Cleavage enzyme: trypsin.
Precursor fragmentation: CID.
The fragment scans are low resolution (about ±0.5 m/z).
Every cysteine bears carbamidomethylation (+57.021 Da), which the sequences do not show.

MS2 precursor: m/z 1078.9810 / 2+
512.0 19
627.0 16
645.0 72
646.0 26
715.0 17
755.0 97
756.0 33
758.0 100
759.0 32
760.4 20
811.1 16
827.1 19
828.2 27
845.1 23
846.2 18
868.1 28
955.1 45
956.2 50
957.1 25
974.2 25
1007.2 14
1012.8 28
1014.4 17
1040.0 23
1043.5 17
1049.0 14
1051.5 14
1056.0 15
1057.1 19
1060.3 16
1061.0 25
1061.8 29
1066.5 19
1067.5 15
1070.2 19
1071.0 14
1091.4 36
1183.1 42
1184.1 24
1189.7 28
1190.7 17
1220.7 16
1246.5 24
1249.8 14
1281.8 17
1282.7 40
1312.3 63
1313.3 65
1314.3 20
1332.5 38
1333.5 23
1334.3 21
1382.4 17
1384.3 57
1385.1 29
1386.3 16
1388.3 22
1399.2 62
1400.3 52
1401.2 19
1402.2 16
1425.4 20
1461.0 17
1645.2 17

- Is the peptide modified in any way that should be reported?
  Yes. Present: cyclisation to pyroglutamate on the N-terminus.

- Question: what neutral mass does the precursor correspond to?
  2155.947 Da = 2 × (m/z − 1.00728).

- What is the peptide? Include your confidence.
  (pyro)-QAFDEAISELDSLNEDSYK
Certainty: 0.99
Not ruled out: none close

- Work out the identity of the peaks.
  y4+ 512.0 | b6-H2O+ 627.0 | b6+ 645.0 | b6+ M+1 646.0 | y6+ 755.0 | y6+ M+1 756.0 | b7+ 758.0 | b7+ M+1 759.0 | b8-H2O+ 827.1 | b8+ 845.1 | y7+ 868.1 | y8+ 955.1 | b9-H2O+ 956.2 | b9+ 974.2 | y10+ 1183.1 | y10+ M+1 1184.1 | y11+ 1312.3 | y11+ M+1 1313.3 | b13-H2O+ 1384.3 | b13-H2O+ M+1 1385.1 | y12+ 1399.2 | y12+ M+1 1400.3

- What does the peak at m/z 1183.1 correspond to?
  That's y10+ at m/z 1183.1, in other words the last 10 residues (LDSLNEDSYK), charge 1+.

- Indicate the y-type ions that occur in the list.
  y4, y6, y7, y8, y10, y11 and y12.

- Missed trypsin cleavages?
  The peptide contains none.